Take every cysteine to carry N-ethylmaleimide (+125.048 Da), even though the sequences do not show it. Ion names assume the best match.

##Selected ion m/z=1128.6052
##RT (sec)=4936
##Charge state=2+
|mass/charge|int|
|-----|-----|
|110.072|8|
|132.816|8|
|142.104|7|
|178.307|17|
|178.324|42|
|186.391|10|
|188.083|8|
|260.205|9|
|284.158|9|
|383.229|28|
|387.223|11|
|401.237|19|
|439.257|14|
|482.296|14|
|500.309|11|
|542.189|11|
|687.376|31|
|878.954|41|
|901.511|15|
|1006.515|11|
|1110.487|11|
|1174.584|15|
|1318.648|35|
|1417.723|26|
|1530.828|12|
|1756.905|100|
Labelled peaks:
mz,ion
687.376,y6
901.511,y8 +LT
1174.584,y11 +SAD
1318.648,y13 +SG
1417.723,y14 +V
1530.828,y15 +L
1756.905,y17 +PE
878.954,y17^2
401.237,b4
500.309,b5 +V
284.158,b3-H2O
383.229,b4-H2O
482.296,b5-H2O
387.223,int(STVV)
439.257,int(VPEL)
Proposed peptide: LSTVVPELVSGSADLTPSNLTR
P(correct): 0.90
Mods: none; Precursor error: -2.2 ppm; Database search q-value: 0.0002; Neutral mass: 2255.196 Da; Residues whose order the peaks leave open: L1-V4, P6-E7, S10-G11, S12-D14, L15-T16, P17-R22

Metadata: The study's record names Yarrowia lipolytica and Rhodotorula toruloides. The sample: strain: IFO0880; material: cells; method: label-free data-dependent acquisition, Orbitrap Fusion Lumos. The protease used was trypsin. Frag. method: HCD.